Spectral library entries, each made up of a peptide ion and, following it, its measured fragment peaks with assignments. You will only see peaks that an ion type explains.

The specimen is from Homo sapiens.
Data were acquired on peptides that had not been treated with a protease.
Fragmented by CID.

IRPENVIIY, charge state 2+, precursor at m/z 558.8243
(182.081, 42)[y1] (199.181, 23)[internal II-CO] (227.175, 34)[internal II] (253.166, 15)[b2-NH3] (270.193, 28)[b2]
(295.165, 174)[y2] (408.249, 16)[y3] (411.745, 135)[b7++] (459.772, 92)[b8-NH3++] (468.287, 1000)[b8++]
(709.403, 78)[b6] (822.484, 554)[b7] (847.454, 40)[y7] (935.567, 236)[b8]
Chance of being right: 99%

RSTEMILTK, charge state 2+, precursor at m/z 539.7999
(230.150, 122)[y2-H2O] (248.161, 264)[y2] (361.243, 160)[y3] (466.749, 73)[b8++] (474.232, 135)[b4]
(605.271, 165)[b5] (690.361, 136)[a6] (718.357, 651)[b6] (803.446, 129)[a7] (831.440, 1000)[b7]
(914.472, 104)[b8-H2O] (932.489, 432)[b8]
Chance of being right: 98%

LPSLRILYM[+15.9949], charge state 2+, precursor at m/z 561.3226
(166.053, 79)[y1] (211.144, 48)[b2] (265.118, 57)[y2-CH4SO] (329.116, 777)[y2] (442.200, 48)[y3]
(447.250, 78)[y7-H2O++] (456.253, 50)[y7++] (495.779, 58)[y8-H2O++] (504.781, 962)[y8++] (529.324, 144)[parent-CH4SO++]
(567.361, 75)[b5] (680.445, 172)[b6] (711.383, 131)[y5] (793.530, 1000)[b7] (824.474, 57)[y6]
(893.489, 61)[y7-H2O] (911.502, 421)[y7] (956.594, 406)[b8] (1008.555, 92)[y8]
Chance of being right: 99%

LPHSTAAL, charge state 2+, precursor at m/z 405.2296
(132.102, 200)[y1] (203.139, 131)[y2] (330.676, 42)[b7-H2O++] (339.682, 119)[b7++] (348.202, 24)[b3]
(536.284, 33)[b5] (565.273, 162)[internal PHSTAA] (589.309, 53)[b6-H2O] (599.313, 21)[y6] (607.320, 210)[b6]
(660.347, 101)[b7-H2O] (678.358, 1000)[b7] (696.367, 44)[y7]
Chance of being right: 99%

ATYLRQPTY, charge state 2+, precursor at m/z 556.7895
(318.144, 202)[b3-H2O] (380.181, 338)[y3] (457.248, 273)[b8-H2O++] (466.254, 536)[b8++] (470.747, 1000)[y7++]
(508.240, 279)[y4] (605.341, 235)[b5] (664.341, 273)[y5] (733.400, 751)[b6] (759.414, 135)[y6-H2O]
(777.425, 384)[y6] (931.499, 254)[b8] (940.489, 230)[y7]
Chance of being right: 99%